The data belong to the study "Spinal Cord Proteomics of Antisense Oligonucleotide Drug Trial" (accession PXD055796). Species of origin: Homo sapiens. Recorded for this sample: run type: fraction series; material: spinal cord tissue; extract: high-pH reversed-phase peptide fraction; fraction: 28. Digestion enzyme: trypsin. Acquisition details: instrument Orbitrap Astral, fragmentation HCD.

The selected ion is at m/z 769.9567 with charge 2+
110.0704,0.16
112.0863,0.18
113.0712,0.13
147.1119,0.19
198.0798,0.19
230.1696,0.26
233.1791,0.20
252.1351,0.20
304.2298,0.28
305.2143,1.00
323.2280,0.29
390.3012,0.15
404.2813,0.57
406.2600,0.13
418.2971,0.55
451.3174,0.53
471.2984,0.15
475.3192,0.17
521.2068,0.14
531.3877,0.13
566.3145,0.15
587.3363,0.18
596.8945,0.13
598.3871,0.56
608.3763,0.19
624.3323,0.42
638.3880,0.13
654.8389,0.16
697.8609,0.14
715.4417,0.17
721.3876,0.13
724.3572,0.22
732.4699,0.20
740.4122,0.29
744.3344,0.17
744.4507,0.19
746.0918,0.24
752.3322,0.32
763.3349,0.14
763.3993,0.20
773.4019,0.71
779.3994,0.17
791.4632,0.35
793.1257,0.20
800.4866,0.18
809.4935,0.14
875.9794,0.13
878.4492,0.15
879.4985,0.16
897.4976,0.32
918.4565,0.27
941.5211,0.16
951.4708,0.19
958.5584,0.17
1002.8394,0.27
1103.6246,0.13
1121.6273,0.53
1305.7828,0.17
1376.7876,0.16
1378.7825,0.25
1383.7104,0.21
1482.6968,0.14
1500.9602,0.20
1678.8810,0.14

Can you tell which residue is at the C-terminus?
Lysine [K].

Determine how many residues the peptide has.
The peptide has 8 residues.

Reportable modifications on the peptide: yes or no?
Yes. To be listed: a TMTpro tag on the N-terminus and a TMTpro tag on K8.

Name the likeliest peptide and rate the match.
[TMTpro]-LYGTTTFK[TMTpro]
Posterior probability: 99%

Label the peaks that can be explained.
tag ion 305.2143
a1 390.3012
b1 418.2971
y1 451.3174
y2 598.3871
b3 638.3880
y4 800.4866
b6 941.5211
y6 958.5584
y7-H2O 1103.6246
y7 1121.6273